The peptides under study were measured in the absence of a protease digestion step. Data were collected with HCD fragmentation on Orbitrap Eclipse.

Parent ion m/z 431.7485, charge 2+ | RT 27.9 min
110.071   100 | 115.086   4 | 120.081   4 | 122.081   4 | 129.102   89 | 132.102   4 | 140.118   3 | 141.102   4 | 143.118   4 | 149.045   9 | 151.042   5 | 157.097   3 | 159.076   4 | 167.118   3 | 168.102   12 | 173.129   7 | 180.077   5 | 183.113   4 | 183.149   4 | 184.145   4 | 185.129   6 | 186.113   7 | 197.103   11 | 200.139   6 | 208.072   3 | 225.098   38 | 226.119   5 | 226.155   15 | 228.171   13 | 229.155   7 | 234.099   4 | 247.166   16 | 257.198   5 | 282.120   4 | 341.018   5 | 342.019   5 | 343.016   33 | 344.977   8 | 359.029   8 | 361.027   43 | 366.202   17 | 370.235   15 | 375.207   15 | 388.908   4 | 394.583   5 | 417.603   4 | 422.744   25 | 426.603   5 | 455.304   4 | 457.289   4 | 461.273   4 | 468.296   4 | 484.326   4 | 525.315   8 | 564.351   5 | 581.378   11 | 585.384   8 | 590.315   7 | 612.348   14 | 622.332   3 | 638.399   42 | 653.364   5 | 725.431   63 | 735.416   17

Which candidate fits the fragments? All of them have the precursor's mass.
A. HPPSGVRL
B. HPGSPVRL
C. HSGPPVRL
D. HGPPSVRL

Answer: C
Counting the matched b and y ions gives 3 for A, 4 for B, 8 for C and 3 for D.

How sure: 0.98
Annotation: 132.10 y1, 484.33 y4, 581.38 y5, 638.40 y6, 725.43 y7, 225.10 b2, 282.12 b3, 366.20 b7^2, 564.35 y5-NH3, 197.10 a2, 422.74 p-H2O^2, 110.07 immonium H